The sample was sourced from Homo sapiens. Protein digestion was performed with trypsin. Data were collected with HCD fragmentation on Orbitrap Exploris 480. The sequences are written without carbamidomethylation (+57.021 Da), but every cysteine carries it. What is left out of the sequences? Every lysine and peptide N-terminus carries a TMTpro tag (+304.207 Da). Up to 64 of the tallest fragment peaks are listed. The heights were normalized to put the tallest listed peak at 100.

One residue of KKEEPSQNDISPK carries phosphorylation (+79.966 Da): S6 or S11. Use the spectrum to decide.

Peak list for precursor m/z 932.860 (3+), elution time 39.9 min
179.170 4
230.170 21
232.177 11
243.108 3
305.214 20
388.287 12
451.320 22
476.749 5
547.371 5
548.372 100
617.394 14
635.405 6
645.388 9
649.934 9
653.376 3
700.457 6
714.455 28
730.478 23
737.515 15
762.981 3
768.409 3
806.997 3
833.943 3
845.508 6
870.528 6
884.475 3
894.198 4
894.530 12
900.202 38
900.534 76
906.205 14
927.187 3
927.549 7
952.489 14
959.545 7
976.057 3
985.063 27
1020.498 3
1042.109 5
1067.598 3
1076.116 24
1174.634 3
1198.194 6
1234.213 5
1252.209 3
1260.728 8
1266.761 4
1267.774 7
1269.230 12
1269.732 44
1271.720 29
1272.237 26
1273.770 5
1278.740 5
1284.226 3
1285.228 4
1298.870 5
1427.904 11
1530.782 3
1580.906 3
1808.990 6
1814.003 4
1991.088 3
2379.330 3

b7^2+ at 870.528, b8^2+ at 927.549 and b9^2+ at 985.063: consistent with S11, not with S6. With the modification at S11, the peptide reads KKEEPSQNDIS(ph)PK.

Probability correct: 0.99
Identified fragments: 451.32 y1, 548.37 y2, 737.52 b1, 1298.87 b3, 649.93 b3^2+, 1427.90 b4, 714.46 b4^2+, 762.98 b5^2+, 870.53 b7^2+, 927.55 b8^2+, 985.06 b9^2+, 617.39 y3-H3PO4, 730.48 y4-H3PO4, 845.51 y5-H3PO4, 959.55 y6-H3PO4, 1174.63 y8-H3PO4, 976.06 b9-H2O^2+, 1076.12 b11-H3PO4^2+, 900.20 precursor-H3PO4^3+, 927.19 precursor-NH3^3+, 243.11 int QN, 305.21 tag ion, 900.53 precursor-H3PO4^3+ isotope